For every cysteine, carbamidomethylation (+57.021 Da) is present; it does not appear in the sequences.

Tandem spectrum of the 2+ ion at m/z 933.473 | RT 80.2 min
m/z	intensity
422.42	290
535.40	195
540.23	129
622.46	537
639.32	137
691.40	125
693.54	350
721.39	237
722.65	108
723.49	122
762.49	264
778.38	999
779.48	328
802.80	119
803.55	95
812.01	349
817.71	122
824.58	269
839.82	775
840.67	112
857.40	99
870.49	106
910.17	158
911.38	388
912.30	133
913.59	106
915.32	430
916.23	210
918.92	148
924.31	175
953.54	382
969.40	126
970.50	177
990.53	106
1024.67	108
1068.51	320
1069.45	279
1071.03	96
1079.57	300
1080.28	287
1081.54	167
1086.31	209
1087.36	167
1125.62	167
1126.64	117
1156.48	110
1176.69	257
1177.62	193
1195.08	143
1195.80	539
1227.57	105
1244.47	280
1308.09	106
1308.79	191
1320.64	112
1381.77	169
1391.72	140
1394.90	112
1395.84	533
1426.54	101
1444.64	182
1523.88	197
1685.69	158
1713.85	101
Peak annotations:
y3 422.42
y4 535.40
y5 622.46
y6 693.54
y7 824.58
y8 953.54
y9 1081.54
y10 1195.80
y11 1308.79
y12 1395.84
y13 1523.88
y13++ 762.49
y14++ 812.01
b8 913.59
b13 1444.64
b5-H2O 540.23
b11-NH3 1227.57
Sequence: NEVQSLNQEMASLLQR[+6.0201]
Confidence: very strong
Modified residues: a heavy SILAC label on R16
Molecular formula: C70[13C]6H130N24O28S
Calculated monoisotopic mass: 1864.9408 Da
Explained intensity: 33%
Backbone bonds with an ion: 12 of 15
Precursor neutral mass: 1864.931 Da
Residues the ladder does not order: N1-E2, L14-R16

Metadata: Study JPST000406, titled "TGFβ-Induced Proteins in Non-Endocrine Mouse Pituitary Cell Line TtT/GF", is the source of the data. The origin of the sample is Mus musculus. Sample details: strain: TtT/GF; material: cultured cells; silac mix: vehicle (light) and TGFβ (heavy); fraction: fraction 3. Protein digestion was performed with trypsin. Instrument for these spectra: LTQ Orbitrap. MS2 resolution: low (0.5 m/z tolerance).